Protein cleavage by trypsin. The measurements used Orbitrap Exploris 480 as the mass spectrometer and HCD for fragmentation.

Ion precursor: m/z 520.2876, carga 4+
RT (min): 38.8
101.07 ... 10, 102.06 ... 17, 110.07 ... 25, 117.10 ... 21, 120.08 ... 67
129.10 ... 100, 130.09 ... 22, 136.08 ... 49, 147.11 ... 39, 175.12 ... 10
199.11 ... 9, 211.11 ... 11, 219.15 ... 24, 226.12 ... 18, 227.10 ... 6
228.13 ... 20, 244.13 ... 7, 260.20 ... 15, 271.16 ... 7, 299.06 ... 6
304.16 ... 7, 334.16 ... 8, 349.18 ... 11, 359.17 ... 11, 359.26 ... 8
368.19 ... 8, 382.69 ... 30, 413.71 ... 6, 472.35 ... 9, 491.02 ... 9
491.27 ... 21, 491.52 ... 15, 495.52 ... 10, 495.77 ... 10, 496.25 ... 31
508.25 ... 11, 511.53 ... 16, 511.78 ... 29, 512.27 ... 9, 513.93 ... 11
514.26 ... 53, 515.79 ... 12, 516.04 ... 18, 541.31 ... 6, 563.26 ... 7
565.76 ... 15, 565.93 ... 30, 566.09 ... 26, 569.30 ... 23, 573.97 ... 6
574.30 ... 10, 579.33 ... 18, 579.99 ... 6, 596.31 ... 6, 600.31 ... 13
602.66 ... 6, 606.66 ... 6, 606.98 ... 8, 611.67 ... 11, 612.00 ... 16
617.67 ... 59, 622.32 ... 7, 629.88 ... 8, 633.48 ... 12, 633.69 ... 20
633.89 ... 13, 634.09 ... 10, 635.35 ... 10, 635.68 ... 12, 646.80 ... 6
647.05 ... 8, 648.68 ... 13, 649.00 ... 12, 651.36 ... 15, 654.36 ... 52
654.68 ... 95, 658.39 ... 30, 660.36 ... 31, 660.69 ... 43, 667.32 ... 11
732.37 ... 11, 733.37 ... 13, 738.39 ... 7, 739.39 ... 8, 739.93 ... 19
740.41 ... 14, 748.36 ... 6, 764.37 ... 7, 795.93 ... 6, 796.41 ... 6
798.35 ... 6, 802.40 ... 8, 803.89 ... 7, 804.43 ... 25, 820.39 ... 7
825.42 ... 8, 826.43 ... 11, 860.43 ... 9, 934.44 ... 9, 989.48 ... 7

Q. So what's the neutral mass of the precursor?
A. 2077.121 Da, which is the difference m/z − 1.00728 multiplied by 4.

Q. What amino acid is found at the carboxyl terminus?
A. Lysine, i.e. K.

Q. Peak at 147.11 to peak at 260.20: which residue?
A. The gap comes to 113.09. The residue that fits is leucine or isoleucine (L/I), residue mass 113.08.

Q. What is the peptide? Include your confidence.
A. VQDKEYGTGRGTGEKLVIK
Assignment confidence: 99%

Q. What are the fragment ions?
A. 147.11 y1, 260.20 y2, 359.26 y3, 472.35 y4, 629.88 y12++, 658.39 y13++, 739.93 y14++, 804.43 y15++, 579.33 y16+++, 617.67 y17+++, 660.36 y18+++, 495.52 y18++++, 228.13 b2, 600.31 b5, 820.39 b7, 803.89 b15++, 860.43 b16++, 573.97 b16+++, 606.98 b17+++, 129.10 y1-H2O, 130.09 y1-NH3, 795.93 y15-NH3++, 211.11 b2-NH3, 515.79 p-H2O++++, 516.04 p-NH3++++, 101.07 imm(Q), 102.06 imm(E), 136.08 imm(Y), 495.77 y18++++ 13C, 574.30 b16+++ 13C, 660.69 y18+++ 13C